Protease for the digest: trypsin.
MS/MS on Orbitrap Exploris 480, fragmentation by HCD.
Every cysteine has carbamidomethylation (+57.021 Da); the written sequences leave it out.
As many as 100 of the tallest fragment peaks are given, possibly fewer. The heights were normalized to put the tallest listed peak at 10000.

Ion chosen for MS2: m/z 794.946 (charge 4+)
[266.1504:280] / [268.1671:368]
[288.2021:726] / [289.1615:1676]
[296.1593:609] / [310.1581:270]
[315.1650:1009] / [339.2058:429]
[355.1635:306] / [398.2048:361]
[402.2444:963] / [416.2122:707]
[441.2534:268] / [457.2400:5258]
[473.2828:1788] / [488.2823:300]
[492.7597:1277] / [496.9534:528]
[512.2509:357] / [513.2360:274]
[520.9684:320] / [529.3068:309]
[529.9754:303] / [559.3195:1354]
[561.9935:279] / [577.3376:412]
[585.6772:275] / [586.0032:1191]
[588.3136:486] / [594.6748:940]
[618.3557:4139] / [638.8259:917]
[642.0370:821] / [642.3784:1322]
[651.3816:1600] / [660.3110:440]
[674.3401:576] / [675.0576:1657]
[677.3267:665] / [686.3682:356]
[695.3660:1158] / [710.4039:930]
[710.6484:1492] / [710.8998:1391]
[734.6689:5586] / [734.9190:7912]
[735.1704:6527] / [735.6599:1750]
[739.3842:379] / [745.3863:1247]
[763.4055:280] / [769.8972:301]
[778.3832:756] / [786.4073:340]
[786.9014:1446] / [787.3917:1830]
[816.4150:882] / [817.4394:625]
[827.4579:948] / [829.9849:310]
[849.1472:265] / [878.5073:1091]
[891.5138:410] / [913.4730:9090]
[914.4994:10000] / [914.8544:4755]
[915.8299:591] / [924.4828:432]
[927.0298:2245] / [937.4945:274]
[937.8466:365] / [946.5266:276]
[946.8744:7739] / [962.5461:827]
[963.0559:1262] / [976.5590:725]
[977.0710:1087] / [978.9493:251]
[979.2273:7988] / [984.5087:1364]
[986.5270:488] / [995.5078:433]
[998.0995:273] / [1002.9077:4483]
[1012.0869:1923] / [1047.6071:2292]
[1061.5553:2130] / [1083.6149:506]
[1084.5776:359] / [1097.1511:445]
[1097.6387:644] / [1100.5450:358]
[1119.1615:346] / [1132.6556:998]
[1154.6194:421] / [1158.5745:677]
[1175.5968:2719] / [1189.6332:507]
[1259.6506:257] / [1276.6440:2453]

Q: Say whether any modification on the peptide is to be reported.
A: No, nothing to report.

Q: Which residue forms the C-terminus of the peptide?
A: Arginine, i.e. R.

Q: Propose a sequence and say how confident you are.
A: AVAPPPVPRPSAPARPAPPPVAVAPAADAAELR, probability 99%

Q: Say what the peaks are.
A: int. APP at 266.1504 | int. VAP at 268.1671 | y2 at 288.2021 | b4 at 339.2058 | int. PAAD at 355.1635 | y9++ at 457.2400 | y4 at 488.2823 | y10++ at 492.7597 | y5 at 559.3195 | b18+++ at 577.3376 | b20+++ at 642.0370 | y6 at 674.3401 | b21+++ at 675.0576 | y7 at 745.3863 | y8 at 816.4150 | y26+++ at 849.1472 | y9 at 913.4730 | y28+++ at 914.4994 | y29+++ at 946.8744 | b20++ at 962.5461 | b20++ 13C at 963.0559 | y30+++ at 979.2273 | y10 at 984.5087 | y31+++ at 1002.9077 | b21++ at 1012.0869 | b22++ at 1047.6071 | b23++ at 1097.1511 | b24++ at 1132.6556 | y12 at 1154.6194